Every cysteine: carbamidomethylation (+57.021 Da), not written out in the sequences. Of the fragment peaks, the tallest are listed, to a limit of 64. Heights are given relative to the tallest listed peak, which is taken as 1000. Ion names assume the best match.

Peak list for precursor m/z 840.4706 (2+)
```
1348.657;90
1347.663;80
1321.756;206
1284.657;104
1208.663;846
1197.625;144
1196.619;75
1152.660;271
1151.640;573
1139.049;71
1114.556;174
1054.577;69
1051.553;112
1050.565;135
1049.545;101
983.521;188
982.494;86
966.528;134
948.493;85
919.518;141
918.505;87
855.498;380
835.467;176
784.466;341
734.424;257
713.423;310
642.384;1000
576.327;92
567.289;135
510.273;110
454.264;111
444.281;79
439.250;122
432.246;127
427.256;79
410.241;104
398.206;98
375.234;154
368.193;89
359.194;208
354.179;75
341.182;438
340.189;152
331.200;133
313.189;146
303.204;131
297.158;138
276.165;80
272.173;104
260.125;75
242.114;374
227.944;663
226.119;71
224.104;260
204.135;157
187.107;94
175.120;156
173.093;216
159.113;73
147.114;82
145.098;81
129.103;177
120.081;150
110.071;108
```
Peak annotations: 147.114 [y1 +K] | 204.135 [y2 +G] | 303.204 [y3 +V] | 432.246 [y4 +E] | 642.384 [y6 +PL] | 713.423 [y7 +A] | 784.466 [y8 +A] | 855.498 [y9 +A] | 1151.640 [y12 +PAQ] | 576.327 [y12++] | 1208.663 [y13 +G] | 1321.756 [y14 +L] | 173.093 [b2 +AT] | 260.125 [b3 +S] | 359.194 [b4 +V] | 129.103 [y1-H2O] | 187.107 [y2-NH3] | 966.528 [y10-NH3] | 242.114 [b3-H2O] | 341.182 [b4-H2O] | 454.264 [b5-H2O] | 145.098 [a2] | 331.200 [a4] | 226.119 [internal GPA] | 297.158 [internal PAQ] | 340.189 [internal PLE] | 354.179 [internal GPAQ] | 368.193 [internal PAQA] | 510.273 [internal PAQAAA]
Peptide call: ATSVLGPAQAAAPLEVGK
Match probability: 0.99
Could also be: nothing close
Modified residues: none
Theoretical neutral mass: 1678.9254 Da
Precursor error: +0.8 ppm
Explained intensity: 58%
Bond coverage: 13 of 17
Order taken from the database: A1-T2, P7-Q9, P13-L14

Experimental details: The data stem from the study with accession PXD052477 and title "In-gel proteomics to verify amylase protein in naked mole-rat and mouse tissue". The study covers Mus musculus and Heterocephalus glaber. Experimental condition: extract: in-gel tryptic digest. Digestion protease: trypsin. Instrument and fragmentation method: Orbitrap Exploris 480, HCD.